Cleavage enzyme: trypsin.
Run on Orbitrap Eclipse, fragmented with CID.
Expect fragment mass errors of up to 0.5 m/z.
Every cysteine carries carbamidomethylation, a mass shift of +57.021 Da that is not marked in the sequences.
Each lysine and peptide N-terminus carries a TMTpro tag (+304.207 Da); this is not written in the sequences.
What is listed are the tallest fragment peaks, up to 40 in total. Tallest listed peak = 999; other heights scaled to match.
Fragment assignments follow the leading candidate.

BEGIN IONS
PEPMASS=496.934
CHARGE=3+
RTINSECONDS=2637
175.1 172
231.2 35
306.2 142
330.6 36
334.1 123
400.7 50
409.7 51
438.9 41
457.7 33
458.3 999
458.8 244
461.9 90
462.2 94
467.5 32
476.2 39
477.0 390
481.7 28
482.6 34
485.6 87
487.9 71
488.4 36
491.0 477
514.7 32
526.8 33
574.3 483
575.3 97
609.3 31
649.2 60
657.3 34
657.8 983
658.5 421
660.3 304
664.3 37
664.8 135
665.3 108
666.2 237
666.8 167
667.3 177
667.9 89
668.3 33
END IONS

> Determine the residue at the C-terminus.
R (arginine).

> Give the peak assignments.
ion	m/z
y(1)	175.1
b(1)(2+)	231.2
y(6)(2+)	409.7
b(5)(2+)	458.3
parent-H2O(3+)	491.0
y(8)(2+)	514.7
b(6)(2+)	526.8
y(4)	574.3
y(4) iso1	575.3
b(8)(2+)	657.8

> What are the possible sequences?
RPLEDHFDR
Reliability: confident, 99%

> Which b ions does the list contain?
b1, b5, b6 and b8.